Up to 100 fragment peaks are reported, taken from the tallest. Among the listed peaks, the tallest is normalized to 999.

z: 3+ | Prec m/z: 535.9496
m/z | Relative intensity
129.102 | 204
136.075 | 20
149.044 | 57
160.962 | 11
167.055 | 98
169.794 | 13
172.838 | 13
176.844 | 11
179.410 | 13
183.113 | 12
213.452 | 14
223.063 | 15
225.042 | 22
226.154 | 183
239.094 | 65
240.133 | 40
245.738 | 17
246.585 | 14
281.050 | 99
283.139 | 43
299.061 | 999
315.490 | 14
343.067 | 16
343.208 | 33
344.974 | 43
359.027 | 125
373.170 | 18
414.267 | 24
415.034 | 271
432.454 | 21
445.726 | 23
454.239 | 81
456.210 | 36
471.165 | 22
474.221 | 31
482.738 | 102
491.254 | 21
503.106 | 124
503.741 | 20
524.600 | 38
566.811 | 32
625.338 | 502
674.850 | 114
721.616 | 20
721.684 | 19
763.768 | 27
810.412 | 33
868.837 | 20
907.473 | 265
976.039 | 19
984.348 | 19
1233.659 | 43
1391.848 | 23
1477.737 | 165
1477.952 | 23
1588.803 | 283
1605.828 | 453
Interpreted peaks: 343.208 -> y(3) +APR, 625.338 -> y(6) +PGQ, 810.412 -> y(8) +GQ, 907.473 -> y(9) +P, 454.239 -> y(9)^2, 566.811 -> y(11)^2 +PK, 1233.659 -> y(12) +T, 674.850 -> y(13)^2 +D, 1477.737 -> y(14) +E, 373.170 -> b(3) +KED, 474.221 -> b(4) +T, 491.254 -> b(9)^2, 445.726 -> y(9)-NH3^2, 240.133 -> b(2)-H2O, 456.210 -> b(4)-H2O, 482.738 -> b(9)-NH3^2, 1605.828 -> parent, 283.139 -> PGQ internal
Top hit: KEDTPKPGQPGQAPR
Conf.: near certain, 99%
Could also be: none found
Modifications: none
Theoretical neutral mass: 1604.8271 Da
Error: -0.1 ppm
Share of listed intensity explained: 40%
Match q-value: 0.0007
Measured neutral mass: 1604.827 Da

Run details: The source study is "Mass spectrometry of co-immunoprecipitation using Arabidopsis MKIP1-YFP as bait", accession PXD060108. Sampled organism(s): Arabidopsis thaliana. Co-immunoprecipitation with anti-YFP beads coupled to shotgun proteomics was used to identify proteins bound to the plastid protein MKIP1 in Arabidopsis lines expressing MKIP1-YFP, with untransformed wild-type (Col-0) plants as controls. Three independent experiments with multiple replicate plants were analysed separately. Cleavage enzyme: trypsin. Spectrometer: Q Exactive. These are deconvoluted peaks, so an ion of higher charge, the precursor included, can appear at its 1+ m/z.